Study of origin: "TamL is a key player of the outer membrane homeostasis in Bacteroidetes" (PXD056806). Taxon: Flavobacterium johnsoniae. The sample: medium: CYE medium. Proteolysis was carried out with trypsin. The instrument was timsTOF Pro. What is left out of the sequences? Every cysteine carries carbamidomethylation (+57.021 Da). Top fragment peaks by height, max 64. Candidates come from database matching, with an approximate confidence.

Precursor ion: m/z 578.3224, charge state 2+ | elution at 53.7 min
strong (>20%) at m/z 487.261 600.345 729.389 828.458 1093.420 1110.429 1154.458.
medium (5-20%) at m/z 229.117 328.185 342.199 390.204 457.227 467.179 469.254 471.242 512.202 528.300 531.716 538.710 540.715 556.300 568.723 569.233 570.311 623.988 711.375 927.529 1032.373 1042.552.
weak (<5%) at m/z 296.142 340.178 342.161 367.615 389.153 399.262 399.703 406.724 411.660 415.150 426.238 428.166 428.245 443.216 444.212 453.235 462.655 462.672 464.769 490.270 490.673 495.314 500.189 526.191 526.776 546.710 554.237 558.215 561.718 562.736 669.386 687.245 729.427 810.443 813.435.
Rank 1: LDVVEIPTNR (confident)
PTMs: none
Chemical formula: C50H86N14O17
Share of listed intensity explained: 49%
Backbone bonds with an ion: 7 of 9
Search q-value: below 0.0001
Species: Flavobacterium johnsoniae
Measured neutral mass: 1154.630 Da
Order not shown by the fragments: T8-R10
Peaks accounted for: 390.204 [y3]; 487.261 [y4]; 600.345 [y5]; 729.389 [y6]; 828.458 [y7]; 927.529 [y8]; 1042.552 [y9]; 229.117 [b2]; 328.185 [b3]; 556.300 [b5]; 669.386 [b6]; 469.254 [y4-H2O]; 711.375 [y6-H2O]; 810.443 [y7-H2O]; 528.300 [a5]; 443.216 [int. DVVE]